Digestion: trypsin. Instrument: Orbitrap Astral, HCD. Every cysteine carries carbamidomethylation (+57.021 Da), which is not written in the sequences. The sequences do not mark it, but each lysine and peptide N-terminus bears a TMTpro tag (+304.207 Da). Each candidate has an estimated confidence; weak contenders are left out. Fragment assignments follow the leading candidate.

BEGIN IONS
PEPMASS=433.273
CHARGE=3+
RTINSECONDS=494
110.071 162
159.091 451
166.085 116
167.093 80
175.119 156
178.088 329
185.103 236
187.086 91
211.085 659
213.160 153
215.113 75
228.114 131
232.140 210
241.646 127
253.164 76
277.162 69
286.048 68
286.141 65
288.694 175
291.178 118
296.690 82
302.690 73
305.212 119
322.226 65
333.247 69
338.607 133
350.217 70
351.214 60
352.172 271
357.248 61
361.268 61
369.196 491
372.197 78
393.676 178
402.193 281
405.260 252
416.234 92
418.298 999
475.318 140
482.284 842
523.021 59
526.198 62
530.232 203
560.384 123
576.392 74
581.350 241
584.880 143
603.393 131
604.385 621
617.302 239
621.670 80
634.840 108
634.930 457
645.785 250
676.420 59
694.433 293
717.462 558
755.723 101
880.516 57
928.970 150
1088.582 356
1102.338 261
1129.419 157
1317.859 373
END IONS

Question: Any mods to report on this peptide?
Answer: No reportable modification.

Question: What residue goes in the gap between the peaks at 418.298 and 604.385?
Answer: The peaks are 186.087 apart, matching tryptophan (W) with residue mass 186.079.

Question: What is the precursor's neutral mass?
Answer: 1296.797 Da [(m/z − 1.00728) × 3].

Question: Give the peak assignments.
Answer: 175.119 y1+; 232.140 y2+; 369.196 y3+; 185.103 y3++; 482.284 y4+; 241.646 y4++; 581.350 y5+; 291.178 y5++; 694.433 y6+; 880.516 y7+; 418.298 b1+; 604.385 b2+; 717.462 b3+; 215.113 y2-NH3+; 352.172 y3-NH3+; 213.160 internal LV; 350.217 internal VIH; 110.071 H immonium; 159.091 W immonium; 305.212 intact tag

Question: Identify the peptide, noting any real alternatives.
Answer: LWLVIHGR - 0.99

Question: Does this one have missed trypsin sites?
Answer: No, none.

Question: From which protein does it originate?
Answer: Cytochrome b5 type B (CYB5B, O43169), residues 41 to 48.

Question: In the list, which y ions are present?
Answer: y1, y2, y3, y4, y5, y6 and y7.